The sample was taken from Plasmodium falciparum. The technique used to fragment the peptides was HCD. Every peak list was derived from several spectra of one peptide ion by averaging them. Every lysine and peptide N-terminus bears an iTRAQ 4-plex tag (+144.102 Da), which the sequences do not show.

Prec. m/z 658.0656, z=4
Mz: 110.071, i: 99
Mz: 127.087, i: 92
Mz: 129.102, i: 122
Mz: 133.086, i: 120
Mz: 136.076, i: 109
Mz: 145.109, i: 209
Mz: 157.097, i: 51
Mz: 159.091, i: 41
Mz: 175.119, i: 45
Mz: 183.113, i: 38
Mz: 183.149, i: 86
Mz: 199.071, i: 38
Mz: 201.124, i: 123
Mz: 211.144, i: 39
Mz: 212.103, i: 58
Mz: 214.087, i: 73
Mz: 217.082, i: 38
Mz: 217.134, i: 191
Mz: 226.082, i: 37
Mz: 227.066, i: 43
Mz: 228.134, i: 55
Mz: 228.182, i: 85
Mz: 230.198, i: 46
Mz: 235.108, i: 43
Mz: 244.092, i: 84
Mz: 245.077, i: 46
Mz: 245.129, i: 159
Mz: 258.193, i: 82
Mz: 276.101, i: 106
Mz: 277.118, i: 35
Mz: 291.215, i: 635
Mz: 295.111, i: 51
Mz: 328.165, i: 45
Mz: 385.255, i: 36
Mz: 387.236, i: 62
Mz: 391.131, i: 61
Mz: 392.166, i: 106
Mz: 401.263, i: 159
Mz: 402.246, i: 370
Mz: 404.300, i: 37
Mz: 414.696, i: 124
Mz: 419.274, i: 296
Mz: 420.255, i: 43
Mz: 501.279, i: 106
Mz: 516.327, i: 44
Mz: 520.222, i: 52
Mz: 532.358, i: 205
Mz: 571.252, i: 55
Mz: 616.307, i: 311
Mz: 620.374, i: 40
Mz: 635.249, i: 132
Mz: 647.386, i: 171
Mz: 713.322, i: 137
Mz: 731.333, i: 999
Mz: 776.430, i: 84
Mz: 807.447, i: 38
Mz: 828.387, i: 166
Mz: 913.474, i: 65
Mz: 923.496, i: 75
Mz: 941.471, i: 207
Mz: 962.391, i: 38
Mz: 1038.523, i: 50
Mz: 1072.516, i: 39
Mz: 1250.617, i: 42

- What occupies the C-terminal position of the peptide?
  Lysine, symbol K.

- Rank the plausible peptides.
  IENDDPLMPFM(+15.99)QDFEDIQK, 85% or IENDDPLM(+15.99)PFMQDFEDIQK, 15%
Localization is not certain.

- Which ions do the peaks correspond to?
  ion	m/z
y1	291.215
y2	419.274
y3	532.358
y4	647.386
y5	776.430
y6	923.496
y7	1038.523
b1	258.193
b2	387.236
b3	501.279
b4	616.307
b5	731.333
b6	828.387
b7	941.471
b8	1072.516
y2-H2O	401.263
y2-NH3	402.246
b5-H2O	713.322
a1	230.198
a7	913.474
internal-PL-CO	183.149
internal-PL	211.144
internal-ED-CO	217.082
internal-LM-CO	217.134
internal-EN-H2O	226.082
internal-ED-H2O	227.066
internal-EN	244.092
internal-ED	245.077
internal-LM	245.129
internal-M(+15.99)Q	276.101
internal-FE	277.118
internal-FM(+15.99)	295.111
internal-M(+15.99)QD	391.131
internal-PFM(+15.99)	392.166
internal-PFM(+15.99)Q	520.222
internal-PFM(+15.99)QD	635.249
cleaved tag	145.109